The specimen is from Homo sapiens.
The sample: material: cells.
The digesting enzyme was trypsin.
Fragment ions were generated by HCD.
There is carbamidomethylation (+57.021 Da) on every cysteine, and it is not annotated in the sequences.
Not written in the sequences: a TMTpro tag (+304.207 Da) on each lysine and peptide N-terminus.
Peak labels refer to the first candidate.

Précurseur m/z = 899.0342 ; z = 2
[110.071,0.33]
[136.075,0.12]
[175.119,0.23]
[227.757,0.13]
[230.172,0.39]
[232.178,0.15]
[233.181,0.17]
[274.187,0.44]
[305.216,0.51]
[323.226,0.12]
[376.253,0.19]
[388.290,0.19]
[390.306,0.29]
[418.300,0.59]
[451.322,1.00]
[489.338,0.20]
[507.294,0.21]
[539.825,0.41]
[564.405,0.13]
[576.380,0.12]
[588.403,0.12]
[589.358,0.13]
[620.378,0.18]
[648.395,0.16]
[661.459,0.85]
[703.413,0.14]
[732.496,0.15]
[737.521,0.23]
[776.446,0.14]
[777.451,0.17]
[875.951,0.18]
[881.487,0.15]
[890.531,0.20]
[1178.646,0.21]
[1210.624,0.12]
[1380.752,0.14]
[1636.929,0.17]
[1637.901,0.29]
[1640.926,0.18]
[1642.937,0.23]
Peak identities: y1 at 451.322, b1 at 418.300, intact tag at 305.216, a1 at 390.306, p-NH3^2 at 890.531, b4 at 776.446
Potential peptides:
  IQTELQETVK, 70%
  LAESSVDLNLK, 5%
  none of these, 25%
The fragments do not clearly separate these candidates.
Precursor neutral mass: 1796.054 Da